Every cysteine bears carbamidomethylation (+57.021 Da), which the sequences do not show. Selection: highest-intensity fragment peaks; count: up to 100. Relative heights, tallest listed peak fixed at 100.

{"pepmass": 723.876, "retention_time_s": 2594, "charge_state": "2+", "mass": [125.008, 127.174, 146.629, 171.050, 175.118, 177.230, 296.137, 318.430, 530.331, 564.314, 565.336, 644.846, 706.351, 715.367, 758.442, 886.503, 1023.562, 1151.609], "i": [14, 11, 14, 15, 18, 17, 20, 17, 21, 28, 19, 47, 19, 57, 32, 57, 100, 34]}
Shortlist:
#1 GTHQHQVELIER	0.99
Chemical formula: C61H99N21O20
Bonds covered: 7 of 11
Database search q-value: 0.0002
Stretches of unproven order: G1-T2, V7-E8, L9-E11
Fragment annotation:
y1: 175.118
b3: 296.137
y4: 530.331
y10++: 644.846
precursor-NH3++: 715.367
y6: 758.442
y7: 886.503
y8: 1023.562
y9: 1151.609

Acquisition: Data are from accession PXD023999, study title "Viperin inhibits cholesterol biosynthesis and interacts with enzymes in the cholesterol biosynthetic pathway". Sample origin: Homo sapiens. Recorded for this sample: strain: HEK293T; material: cells; genotype: 3x-FLAG-viperin overexpression; treatment: anti-FLAG pull-down; extract: anti-FLAG immunoprecipitation. Cleavage enzyme: trypsin. Peptides were fragmented with HCD and the spectra were recorded on Orbitrap Fusion.